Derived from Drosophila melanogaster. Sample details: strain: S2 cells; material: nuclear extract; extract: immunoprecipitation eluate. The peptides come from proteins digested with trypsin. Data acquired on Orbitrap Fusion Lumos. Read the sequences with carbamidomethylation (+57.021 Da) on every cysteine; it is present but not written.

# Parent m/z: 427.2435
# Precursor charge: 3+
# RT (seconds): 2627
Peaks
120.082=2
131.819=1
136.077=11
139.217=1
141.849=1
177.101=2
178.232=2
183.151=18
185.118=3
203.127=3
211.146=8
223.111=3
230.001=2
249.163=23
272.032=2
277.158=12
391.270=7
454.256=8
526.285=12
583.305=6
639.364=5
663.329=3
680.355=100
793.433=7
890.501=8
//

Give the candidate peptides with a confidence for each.
IYIPLPEAHAR
Est. probability: 0.99
Also possible: -

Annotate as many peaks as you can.
y4+ 454.256, y5+ 583.305, y6+ 680.355, y7+ 793.433, y8+ 890.501, b2+ 277.158, y6-NH3+ 663.329, a2+ 249.163, int IP-CO 183.151, int IP 211.146, immonium Y 136.077

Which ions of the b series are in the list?
b2.

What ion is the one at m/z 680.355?
At m/z 680.355: y6+, corresponding to the last 6 residues (PEAHAR), charge 1+.

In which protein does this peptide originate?
vesicle-fusing ATPase (Vps4, Q9Y162), residues 294 to 304.

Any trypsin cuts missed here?
It has none.